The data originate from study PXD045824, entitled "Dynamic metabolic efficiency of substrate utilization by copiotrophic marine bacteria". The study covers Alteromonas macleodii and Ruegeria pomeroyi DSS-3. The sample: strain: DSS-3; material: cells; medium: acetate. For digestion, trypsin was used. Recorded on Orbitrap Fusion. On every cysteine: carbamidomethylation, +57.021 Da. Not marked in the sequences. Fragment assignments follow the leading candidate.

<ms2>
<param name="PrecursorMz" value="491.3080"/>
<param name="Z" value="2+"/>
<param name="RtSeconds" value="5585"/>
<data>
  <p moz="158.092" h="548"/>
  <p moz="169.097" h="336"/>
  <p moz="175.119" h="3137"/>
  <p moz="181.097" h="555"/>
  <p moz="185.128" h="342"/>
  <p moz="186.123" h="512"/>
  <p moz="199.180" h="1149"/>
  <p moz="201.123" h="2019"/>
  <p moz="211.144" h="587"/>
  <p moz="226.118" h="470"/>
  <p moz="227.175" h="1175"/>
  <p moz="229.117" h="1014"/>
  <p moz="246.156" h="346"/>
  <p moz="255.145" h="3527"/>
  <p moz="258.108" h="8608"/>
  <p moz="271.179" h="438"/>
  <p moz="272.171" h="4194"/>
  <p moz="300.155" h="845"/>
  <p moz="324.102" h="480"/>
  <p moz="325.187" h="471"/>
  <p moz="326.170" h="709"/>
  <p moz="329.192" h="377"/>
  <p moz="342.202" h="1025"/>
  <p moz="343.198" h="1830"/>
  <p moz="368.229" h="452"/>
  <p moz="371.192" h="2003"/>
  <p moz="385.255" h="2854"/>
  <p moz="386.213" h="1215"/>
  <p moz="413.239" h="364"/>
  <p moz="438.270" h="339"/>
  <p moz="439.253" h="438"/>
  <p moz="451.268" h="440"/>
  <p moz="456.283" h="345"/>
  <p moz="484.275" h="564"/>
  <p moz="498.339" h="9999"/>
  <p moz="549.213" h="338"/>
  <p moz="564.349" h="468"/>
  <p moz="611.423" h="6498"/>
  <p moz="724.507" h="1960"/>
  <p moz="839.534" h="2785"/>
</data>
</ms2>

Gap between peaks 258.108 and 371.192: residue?
Measured gap 113.084 versus residue mass 113.084: a match to leucine or isoleucine (L/I).

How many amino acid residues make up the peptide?
9 residues in total.

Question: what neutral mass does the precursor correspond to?
The m/z less the proton mass (1.00728), all multiplied by 2, is 980.601 Da.

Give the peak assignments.
y1-NH3 (158.092), y1 (175.119), internal-LI-CO (199.180), internal-DL-CO (201.123), internal-IP (211.144), internal-LI (227.175), internal-DL (229.117), y2-NH3 (255.145), b3 (258.108), y2 (272.171), internal-ADL (300.155), internal-DLI (342.202), a4 (343.198), y3-NH3 (368.229), b4 (371.192), y3 (385.255), internal-ADLI (413.239), a5 (456.283), b5 (484.275), y4 (498.339), y5 (611.423), y6 (724.507), y7 (839.534)

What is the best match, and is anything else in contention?
AADLILIPR - 99%

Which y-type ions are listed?
y1, y2, y3, y4, y5, y6 and y7.